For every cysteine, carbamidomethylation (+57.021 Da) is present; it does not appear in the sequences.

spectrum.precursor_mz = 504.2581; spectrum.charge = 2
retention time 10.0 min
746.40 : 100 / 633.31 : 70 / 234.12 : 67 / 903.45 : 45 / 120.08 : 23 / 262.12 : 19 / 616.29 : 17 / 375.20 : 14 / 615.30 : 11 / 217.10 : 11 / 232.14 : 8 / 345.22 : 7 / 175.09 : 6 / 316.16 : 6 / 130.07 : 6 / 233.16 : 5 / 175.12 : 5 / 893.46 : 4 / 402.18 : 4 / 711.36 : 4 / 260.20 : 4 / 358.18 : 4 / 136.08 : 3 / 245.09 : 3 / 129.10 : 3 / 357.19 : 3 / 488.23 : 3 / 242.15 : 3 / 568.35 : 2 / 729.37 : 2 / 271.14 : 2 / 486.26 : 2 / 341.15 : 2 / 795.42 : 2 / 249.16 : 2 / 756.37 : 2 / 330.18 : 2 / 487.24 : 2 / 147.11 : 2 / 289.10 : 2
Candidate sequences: {"NFLQCLGR": "secure"}
Mods: only the fixed ones | Elemental formula: C43H70N14O12S | Theoretical neutral mass: 1006.5018 Da | Mass error: -0.2 ppm | Share of listed intensity explained: 74% | Bonds covered: 6 of 7 | Residues whose order the peaks leave open: Q4-C5
Marked peaks:
- 120.08: imm(F)
- 175.12: y1
- 232.14: y2
- 234.12: a2
- 242.15: int LQ
- 245.09: b2-NH3
- 262.12: b2
- 289.10: int QC
- 345.22: y3
- 357.19: b3-H2O
- 358.18: b3-NH3
- 375.20: b3
- 402.18: int LQC
- 488.23: y4-NH3
- 616.29: y5-NH3
- 633.31: y5
- 729.37: y6-NH3
- 746.40: y6
- 893.46: y7

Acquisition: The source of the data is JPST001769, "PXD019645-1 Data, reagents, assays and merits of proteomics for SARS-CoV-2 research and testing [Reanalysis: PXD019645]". Proteolysis was carried out with trypsin. Measurements were performed with Orbitrap Fusion Lumos as the instrument.